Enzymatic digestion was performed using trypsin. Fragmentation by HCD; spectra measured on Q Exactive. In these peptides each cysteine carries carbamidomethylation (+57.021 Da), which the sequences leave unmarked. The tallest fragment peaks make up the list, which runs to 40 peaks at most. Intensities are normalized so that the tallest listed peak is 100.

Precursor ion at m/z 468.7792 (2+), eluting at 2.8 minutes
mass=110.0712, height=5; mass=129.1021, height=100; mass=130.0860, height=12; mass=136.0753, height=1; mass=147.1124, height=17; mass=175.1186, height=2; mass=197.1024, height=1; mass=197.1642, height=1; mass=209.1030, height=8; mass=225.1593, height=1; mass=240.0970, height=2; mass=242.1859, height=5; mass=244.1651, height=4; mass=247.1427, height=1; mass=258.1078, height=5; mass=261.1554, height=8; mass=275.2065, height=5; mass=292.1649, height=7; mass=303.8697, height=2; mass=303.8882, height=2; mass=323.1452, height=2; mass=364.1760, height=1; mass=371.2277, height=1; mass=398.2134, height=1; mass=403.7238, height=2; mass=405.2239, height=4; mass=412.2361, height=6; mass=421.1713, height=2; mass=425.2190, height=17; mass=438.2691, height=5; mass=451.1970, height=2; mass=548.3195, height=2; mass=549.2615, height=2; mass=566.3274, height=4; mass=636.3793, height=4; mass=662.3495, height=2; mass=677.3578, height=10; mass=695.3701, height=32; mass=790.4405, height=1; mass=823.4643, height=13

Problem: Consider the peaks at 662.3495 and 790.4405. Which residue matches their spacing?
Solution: The distance between the peaks is 128.0910, which fits the residue mass of lysine (K), 128.0950.

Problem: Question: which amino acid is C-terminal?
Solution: The residue is lysine (K).

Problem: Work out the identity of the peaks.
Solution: 147.1124 -> y1 +K, 275.2065 -> y2 +K, 438.2691 -> y3 +Y, 566.3274 -> y4 +Q, 695.3701 -> y5 +E, 823.4643 -> y6 +K, 412.2361 -> y6 2+, 242.1859 -> b2 +LK, 371.2277 -> b3 +E, 662.3495 -> b5 +QY, 790.4405 -> b6 +K, 129.1021 -> y1-H2O, 130.0860 -> y1-NH3, 548.3195 -> y4-H2O, 677.3578 -> y5-H2O, 403.7238 -> y6-NH3 2+, 225.1593 -> b2-NH3, 421.1713 -> internal EQY, 549.2615 -> internal KEQY, 136.0753 -> imm(Y)

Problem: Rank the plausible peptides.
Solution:
1. LKEQYKK	99%

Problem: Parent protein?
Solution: Striatin-3 (STRN3, Q13033), residues 351 to 357 (not unique: other genes encoding it, 1).